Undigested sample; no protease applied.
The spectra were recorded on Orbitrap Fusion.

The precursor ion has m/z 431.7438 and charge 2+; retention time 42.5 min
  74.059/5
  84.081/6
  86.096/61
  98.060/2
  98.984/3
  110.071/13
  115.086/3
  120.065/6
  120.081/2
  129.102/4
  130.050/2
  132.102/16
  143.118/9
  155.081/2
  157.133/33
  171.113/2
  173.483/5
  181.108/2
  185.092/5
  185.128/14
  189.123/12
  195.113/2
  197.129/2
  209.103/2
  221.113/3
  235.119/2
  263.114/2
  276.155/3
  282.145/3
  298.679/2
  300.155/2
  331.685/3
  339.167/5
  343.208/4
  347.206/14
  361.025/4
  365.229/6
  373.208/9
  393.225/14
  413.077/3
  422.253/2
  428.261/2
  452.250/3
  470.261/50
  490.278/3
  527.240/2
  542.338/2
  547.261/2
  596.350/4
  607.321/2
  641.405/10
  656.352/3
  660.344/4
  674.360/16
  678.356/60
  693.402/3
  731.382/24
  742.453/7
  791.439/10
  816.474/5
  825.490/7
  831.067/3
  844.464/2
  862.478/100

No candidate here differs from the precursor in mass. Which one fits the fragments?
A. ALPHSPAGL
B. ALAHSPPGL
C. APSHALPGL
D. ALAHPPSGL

Which one? D, ALAHPPSGL. Matches among the b and y ions: 7 for A, 10 for B, 5 for C and 13 for D.

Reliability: almost certain, 99%
Peak labels: y1 at 132.10 | y2 at 189.12 | y3 at 276.16 | y4 at 373.21 | y5 at 470.26 | y6 at 607.32 | y7 at 678.36 | y8 at 791.44 | b2 at 185.13 | b4 at 393.23 | b5 at 490.28 | b7 at 674.36 | b8 at 731.38 | y2-H2O at 171.11 | y5-H2O at 452.25 | y7-H2O at 660.34 | b7-H2O at 656.35 | a2 at 157.13 | a4 at 365.23 | parent at 862.48 | internal-AH-CO at 181.11 | internal-PS at 185.09 | internal-PP at 195.11 | internal-AH at 209.10 | internal-HP at 235.12 | internal-PPS at 282.15 | internal-PPSG at 339.17 | imm. L/I at 86.10 | imm. H at 110.07